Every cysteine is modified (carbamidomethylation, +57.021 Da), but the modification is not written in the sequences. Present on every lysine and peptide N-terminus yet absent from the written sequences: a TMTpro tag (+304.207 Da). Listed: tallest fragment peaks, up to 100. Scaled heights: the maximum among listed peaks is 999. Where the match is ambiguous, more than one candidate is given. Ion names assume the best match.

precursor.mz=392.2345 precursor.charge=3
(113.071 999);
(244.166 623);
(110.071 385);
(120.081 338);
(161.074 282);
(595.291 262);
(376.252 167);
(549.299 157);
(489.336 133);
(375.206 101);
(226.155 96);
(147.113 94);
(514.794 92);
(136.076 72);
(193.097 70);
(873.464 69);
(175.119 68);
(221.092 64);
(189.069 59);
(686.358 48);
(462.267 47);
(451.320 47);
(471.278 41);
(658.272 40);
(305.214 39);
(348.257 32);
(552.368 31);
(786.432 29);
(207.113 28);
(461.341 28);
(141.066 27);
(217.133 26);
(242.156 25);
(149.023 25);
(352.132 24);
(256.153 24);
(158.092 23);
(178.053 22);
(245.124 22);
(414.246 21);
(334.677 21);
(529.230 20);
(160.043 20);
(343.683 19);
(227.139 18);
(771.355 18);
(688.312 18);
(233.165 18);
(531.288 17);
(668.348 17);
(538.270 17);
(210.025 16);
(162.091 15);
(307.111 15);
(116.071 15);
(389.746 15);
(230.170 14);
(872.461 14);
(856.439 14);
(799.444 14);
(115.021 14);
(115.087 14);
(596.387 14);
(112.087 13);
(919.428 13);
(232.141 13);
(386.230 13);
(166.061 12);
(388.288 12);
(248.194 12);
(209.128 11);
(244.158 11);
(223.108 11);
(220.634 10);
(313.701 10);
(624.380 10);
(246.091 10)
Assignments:
y1 +R: 175.119
y4 +SLS: 462.267
y5 +S: 549.299
y6 +H: 686.358
y6++: 343.683
y7 +I: 799.444
b1 +A: 376.252
b2 +I: 489.336
b3++ +H: 313.701
y1-NH3: 158.092
y2-NH3: 245.124
y5-H2O: 531.288
y6-H2O: 668.348
y6-H2O++: 334.677
a1: 348.257
a2: 461.341
prec-H2O+++: 386.230
imm. H: 110.071
imm. R-NH3: 112.087
whole tag: 305.214
Putative IDs:
- AIHSSLSR	99%
PTMs: only the fixed ones
Formula: C44[13C]7H88N14[15N]2O15
Calculated mass: 1173.6791 Da
Precursor mass error: +2.2 ppm
Intensity explained: 24%
Backbone bonds with an ion: 5 of 7

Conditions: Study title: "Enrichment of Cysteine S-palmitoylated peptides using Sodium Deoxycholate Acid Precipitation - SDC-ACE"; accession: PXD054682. Species in the dataset: Acyrthosiphon pisum and Mus musculus. Conditions of this sample: material: tissue membrane protein fraction (pooled TMT mix of six tissues); tmt channels: kidney, heart, brain, liver, brown adipose tissue, white adipose tissue (2 replicates each), tissue mixture; extract: SDC-ACE enriched de-palmitoylated peptides; method: TMTpro labelling, high pH RP fractionation, Orbitrap Exploris 480, HCD; fraction: high pH fraction 04. Protease for the digest: trypsin. Note that fragmentation was by HCD.